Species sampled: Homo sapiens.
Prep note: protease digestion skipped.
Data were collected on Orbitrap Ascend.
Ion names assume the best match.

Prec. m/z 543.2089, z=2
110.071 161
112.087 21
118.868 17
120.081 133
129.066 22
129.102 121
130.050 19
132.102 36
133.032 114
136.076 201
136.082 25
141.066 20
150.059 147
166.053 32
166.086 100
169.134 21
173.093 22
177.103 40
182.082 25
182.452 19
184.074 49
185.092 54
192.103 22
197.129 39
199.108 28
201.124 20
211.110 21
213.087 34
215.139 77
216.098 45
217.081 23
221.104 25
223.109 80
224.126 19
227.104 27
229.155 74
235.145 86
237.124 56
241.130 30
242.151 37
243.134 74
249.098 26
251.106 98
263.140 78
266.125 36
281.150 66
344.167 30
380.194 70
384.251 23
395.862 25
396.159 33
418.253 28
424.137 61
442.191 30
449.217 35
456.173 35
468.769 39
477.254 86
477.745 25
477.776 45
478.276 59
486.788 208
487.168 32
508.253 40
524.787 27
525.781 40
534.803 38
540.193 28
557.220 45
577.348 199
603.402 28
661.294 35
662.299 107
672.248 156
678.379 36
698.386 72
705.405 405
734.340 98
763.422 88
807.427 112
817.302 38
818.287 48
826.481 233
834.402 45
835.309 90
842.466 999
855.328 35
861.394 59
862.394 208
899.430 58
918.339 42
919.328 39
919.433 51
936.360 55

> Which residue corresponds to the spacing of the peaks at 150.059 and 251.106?
For a gap of 101.047, the match is threonine (T), with residue mass 101.048.

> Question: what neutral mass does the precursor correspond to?
1084.403 Da, found by subtracting 1.00728 from the m/z and multiplying the difference by 2.

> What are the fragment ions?
mz,ion
150.059,y(1)
251.106,y(2)
213.087,b(2)
456.173,b(4)
557.220,b(5)
672.248,b(6)
835.309,b(7)
936.360,b(8)
396.159,y(3)-H2O
855.328,y(7)-H2O
540.193,b(5)-NH3
817.302,b(7)-H2O
818.287,b(7)-NH3
919.328,b(8)-NH3
185.092,a(2)
136.076,immonium Y

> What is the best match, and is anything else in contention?
DPENTDYTM (99%)

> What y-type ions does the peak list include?
y1 and y2.

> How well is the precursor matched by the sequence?
The theoretical m/z is 543.2082, which gives an error of +1.2 ppm.

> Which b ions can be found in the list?
b2, b4, b5, b6, b7 and b8.

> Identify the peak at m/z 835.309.
The annotation at m/z 835.309 is b(7), which stands for the first 7 residues (DPENTDY), charge 1+.